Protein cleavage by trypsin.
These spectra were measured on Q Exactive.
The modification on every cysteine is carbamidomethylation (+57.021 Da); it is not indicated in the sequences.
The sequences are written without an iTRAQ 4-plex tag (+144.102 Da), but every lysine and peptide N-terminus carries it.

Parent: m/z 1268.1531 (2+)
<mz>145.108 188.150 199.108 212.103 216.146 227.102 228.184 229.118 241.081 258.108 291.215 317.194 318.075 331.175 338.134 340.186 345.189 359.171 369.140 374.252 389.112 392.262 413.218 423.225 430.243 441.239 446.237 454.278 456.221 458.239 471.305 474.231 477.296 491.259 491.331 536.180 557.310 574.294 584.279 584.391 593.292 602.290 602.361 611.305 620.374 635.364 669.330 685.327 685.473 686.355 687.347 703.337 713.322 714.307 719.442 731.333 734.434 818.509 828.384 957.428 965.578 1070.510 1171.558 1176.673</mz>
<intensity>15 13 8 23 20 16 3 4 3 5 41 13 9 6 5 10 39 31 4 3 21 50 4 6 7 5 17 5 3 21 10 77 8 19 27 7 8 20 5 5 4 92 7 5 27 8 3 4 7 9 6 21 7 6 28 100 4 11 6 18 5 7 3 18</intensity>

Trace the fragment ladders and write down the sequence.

The precursor, m/z 1268.1531 with charge state 2+, has neutral mass 2534.292 Da.

y ladder, read from the C-terminal end, beginning with water plus a proton (19.018):
y1 291.215: +272.197 = K(+144.10)
y2 392.262: +101.047 = T
y3 491.331: +99.069 = V
y4 620.374: +129.043 = E
y5 719.442: +99.068 = V
y6 818.509: +99.067 = V
y7 965.578: +147.069 = F
y9 1176.673: +211.095 = a mass that would fit N + P
End of the y ladder to MH+: 1358.63 = a gap, left open

b series (read from the N-terminus; start 1.007, a proton):
b1 216.146: +215.139 = A with the terminal +144.10
b2 345.189: +129.043 = E
b3 474.231: +129.042 = E
b4 602.290: +128.059 = Q
b5 731.333: +129.043 = E
b6 828.384: +97.051 = P
b7 957.428: +129.044 = E
b8 1070.510: +113.082 = L/I
b9 1171.558: +101.048 = T

Between the cleavages of b 1171.558 and y 1176.673, by the precursor mass: 188.08 = a mass that would fit G + M, or S + T

These steps get as far as AEEQEPELT[188.08][211.095]FVVEVTK, leaving the gaps open. Mass does not tell L from I, so L stands for either.

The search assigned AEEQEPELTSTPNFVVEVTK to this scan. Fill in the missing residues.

The gap of 188.08 is ST, calculated 188.080.
The gap of 211.095 is PN, calculated 211.096.
Calculated mass 2534.300 Da; observed 2534.292 Da.

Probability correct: 0.99
What each peak is: y1 +K 291.215, y2 +T 392.262, y3 +V 491.331, y4 +E 620.374, y5 +V 719.442, y6 +V 818.509, y7 +F 965.578, y9 +PN 1176.673, b1 +A 216.146, b2 +E 345.189, b3 +E 474.231, b4 +Q 602.290, b5 +E 731.333, b6 +P 828.384, b7 +E 957.428, b8 +L 1070.510, b9 +T 1171.558, y2-H2O 374.252, y4-H2O 602.361, b3-H2O 456.221, b4-H2O 584.279, b5-H2O 713.322, b5-NH3 714.307, a1 188.150, a2 317.194, a3 446.237, a4 574.294, a5 703.337, internal TP 199.108, internal PN 212.103, internal EP 227.102, internal VE 229.118, internal EQ 258.108, internal PEL 340.186, internal PNF 359.171, internal PNFV 458.239, internal PNFVV 557.310, internal PNFVVE 686.355, intact tag 145.108